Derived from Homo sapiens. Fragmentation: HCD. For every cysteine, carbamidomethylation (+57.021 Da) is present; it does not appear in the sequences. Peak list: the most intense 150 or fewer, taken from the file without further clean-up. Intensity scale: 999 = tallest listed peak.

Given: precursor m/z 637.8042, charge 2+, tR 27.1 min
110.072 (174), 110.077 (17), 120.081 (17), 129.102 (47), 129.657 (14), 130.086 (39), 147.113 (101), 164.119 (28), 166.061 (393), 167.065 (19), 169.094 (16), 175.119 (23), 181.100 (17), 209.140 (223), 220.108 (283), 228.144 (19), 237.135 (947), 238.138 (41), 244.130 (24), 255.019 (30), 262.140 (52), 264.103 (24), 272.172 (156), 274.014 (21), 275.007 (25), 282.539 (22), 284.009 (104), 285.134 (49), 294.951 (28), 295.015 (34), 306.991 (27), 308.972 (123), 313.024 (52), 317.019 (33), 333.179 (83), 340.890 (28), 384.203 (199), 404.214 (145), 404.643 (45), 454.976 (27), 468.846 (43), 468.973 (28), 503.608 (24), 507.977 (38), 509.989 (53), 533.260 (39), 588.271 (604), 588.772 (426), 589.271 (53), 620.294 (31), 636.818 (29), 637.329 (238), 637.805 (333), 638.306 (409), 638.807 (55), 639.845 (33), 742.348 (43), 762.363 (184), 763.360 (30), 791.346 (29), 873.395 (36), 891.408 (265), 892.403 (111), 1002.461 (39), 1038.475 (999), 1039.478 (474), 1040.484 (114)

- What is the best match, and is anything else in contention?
  VHFETQEAADK
Conf.: 99%
Runners-up: -

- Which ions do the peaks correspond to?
  110.072 = immonium H, 120.081 = immonium F, 129.102 = y1-18, 130.086 = y1-17, 147.113 = y1, 209.140 = a2, 237.135 = b2, 238.138 = b2 isotope, 244.130 = y2-18, 262.140 = y2, 285.134 = internal HF, 333.179 = y3, 384.203 = b3, 404.214 = y4, 533.260 = y5, 588.271 = y10^2, 588.772 = y10^2 isotope, 589.271 = y10^2 2nd isotope, 637.805 = parent^2, 638.306 = parent^2 isotope, 638.807 = parent^2 2nd isotope, 742.348 = b6, 762.363 = y7, 763.360 = y7 isotope, 873.395 = y8-18, 891.408 = y8, 1038.475 = y9, 1039.478 = y9 isotope, 1040.484 = y9 2nd isotope

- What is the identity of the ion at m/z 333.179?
  m/z 333.179, ion y3, the last 3 residues (ADK), charge 1+.